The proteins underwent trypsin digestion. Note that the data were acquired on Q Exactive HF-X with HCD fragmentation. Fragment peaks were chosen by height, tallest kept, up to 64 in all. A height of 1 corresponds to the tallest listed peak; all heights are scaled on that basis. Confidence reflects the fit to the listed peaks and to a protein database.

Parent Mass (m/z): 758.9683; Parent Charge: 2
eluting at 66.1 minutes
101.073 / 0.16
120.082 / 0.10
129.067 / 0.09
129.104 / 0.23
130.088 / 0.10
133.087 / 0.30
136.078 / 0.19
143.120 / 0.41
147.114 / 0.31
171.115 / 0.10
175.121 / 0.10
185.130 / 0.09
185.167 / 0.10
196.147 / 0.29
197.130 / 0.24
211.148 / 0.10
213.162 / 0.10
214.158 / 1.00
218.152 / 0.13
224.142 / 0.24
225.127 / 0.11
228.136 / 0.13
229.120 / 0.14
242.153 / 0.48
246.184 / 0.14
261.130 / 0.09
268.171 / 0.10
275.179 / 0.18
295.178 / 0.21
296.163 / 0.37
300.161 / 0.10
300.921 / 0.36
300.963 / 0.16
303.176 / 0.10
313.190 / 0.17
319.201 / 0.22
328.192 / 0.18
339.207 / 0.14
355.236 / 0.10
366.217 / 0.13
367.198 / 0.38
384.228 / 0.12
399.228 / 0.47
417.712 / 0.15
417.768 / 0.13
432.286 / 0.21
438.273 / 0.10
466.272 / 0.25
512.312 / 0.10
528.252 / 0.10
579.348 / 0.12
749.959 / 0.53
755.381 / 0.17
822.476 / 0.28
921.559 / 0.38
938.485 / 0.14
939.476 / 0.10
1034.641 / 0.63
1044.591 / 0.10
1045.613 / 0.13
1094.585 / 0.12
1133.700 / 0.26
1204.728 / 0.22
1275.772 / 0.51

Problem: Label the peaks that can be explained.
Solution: 147.114 y(1) +K | 218.152 y(2) +A | 319.201 y(3) +T | 432.286 y(4) +L | 822.476 y(7) +NYL | 921.559 y(8) +V | 1034.641 y(9) +L | 1133.700 y(10) +V | 1204.728 y(11) +A | 1275.772 y(12) +A | 242.153 b(2) +QI | 313.190 b(3) +A | 384.228 b(4) +A | 129.104 y(1)-H2O | 130.088 y(1)-NH3 | 224.142 b(2)-H2O | 225.127 b(2)-NH3 | 295.178 b(3)-H2O | 296.163 b(3)-NH3 | 366.217 b(4)-H2O | 367.198 b(4)-NH3 | 466.272 b(5)-NH3 | 579.348 b(6)-NH3 | 101.073 a(1) | 214.158 a(2) | 749.959 precursor-H2O^2 | 143.120 internal-AV-CO | 171.115 internal-AV | 185.130 internal-IA | 185.167 internal-VL-CO | 213.162 internal-VL | 355.236 internal-IAAV | 136.078 immonium Y

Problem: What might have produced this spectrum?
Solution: QIAAVLVNYLLTAK (confidence 99%)

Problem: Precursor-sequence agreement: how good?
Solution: The computed m/z is 758.9585; the error is therefore +12.9 ppm.

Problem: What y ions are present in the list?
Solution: y1, y2, y3, y4, y7, y8, y9, y10, y11 and y12.

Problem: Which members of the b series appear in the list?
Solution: b2, b3 and b4.